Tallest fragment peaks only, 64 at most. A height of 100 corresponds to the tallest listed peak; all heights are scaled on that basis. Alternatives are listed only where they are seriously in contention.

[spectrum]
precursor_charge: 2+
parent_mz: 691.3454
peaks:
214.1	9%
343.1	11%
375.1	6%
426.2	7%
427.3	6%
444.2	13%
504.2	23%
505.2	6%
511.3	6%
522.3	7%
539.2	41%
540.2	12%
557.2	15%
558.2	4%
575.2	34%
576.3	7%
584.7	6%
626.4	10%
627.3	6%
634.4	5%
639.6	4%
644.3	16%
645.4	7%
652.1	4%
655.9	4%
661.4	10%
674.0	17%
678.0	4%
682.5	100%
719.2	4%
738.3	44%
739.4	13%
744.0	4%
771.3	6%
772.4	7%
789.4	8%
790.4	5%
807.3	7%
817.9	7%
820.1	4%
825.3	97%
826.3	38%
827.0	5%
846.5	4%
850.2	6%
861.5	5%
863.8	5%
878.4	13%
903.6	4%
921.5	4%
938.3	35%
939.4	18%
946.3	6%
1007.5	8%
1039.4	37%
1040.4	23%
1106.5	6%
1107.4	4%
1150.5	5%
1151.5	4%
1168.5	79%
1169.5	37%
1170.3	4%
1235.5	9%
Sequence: NVETLSYAEVEK
P(correct): 99%
Alternative assignments: -
PTMs: none
Chemical formula: C60H96N14O23
Calculated monoisotopic mass: 1380.6773 Da
Explained intensity: 81%
Bond coverage: 11 of 11
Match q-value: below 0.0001
Precursor neutral mass: 1380.676 Da
Order not shown by the fragments: none
Fragment annotation: 375.1 (y3+); 504.2 (y4+); 575.2 (y5+); 738.3 (y6+); 825.3 (y7+); 938.3 (y8+); 1039.4 (y9+); 1168.5 (y10+); 584.7 (y10++); 634.4 (y11++); 214.1 (b2+); 343.1 (b3+); 444.2 (b4+); 557.2 (b5+); 644.3 (b6+); 878.4 (b8+); 1007.5 (b9+); 1106.5 (b10+); 1235.5 (b11+); 921.5 (y8-NH3+); 1150.5 (y10-H2O+); 426.2 (b4-H2O+); 539.2 (b5-H2O+); 789.4 (b7-H2O+); 682.5 (precursor-H2O++); 505.2 (y4+ 13C); 576.3 (y5+ 13C); 645.4 (b6+ 13C); 739.4 (y6+ 13C); 826.3 (y7+ 13C); 939.4 (y8+ 13C); 1040.4 (y9+ 13C); 1107.4 (b10+ 13C); 1169.5 (y10+ 13C)

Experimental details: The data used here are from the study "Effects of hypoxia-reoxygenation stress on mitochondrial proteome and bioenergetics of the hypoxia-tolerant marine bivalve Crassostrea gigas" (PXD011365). Taxon: Magallana gigas. Sample conditions: material: gill mitochondria; extract: phosphoprotein-enriched mitochondrial proteins. Protease used: trypsin. MS2 resolution: low (0.5 m/z tolerance).